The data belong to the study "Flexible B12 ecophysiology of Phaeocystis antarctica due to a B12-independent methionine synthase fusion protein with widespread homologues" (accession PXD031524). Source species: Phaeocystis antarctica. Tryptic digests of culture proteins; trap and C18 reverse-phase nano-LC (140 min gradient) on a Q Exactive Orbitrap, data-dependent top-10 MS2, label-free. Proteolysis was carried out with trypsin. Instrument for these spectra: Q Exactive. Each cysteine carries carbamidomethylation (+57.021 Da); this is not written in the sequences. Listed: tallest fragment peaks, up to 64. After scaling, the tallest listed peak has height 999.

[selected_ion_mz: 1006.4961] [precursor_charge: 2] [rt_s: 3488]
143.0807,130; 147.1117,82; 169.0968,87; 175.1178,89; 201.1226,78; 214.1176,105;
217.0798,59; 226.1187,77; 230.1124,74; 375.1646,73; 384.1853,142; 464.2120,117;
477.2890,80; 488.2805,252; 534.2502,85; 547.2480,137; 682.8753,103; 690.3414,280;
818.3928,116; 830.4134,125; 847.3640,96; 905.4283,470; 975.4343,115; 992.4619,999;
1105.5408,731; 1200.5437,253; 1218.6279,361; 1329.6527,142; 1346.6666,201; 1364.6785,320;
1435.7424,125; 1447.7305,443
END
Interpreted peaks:
147.1117 y1 +K
488.2805 y4 +NNI
690.3414 y6 +SD
818.3928 y7 +Q
905.4283 y8 +S
992.4619 y9 +S
1105.5408 y10 +L
1218.6279 y11 +L
1447.7305 y13 +TQ
143.0807 b2 +AA
214.1176 b3 +A
975.4343 y9-17
1329.6527 y12-17
384.1853 b5-18
547.2480 b6-18
201.1226 internal-LS
230.1124 internal-TQ
Plausible peptides:
1. AAATSYTQLLSSQSDNNIK (confidence 99%)
Modified residues: none | Formula: C84H138N24O33 | Calculated monoisotopic mass: 2010.9858 Da | Precursor error: -4.1 ppm | Explained intensity: 71% | Neutral mass: 2010.978 Da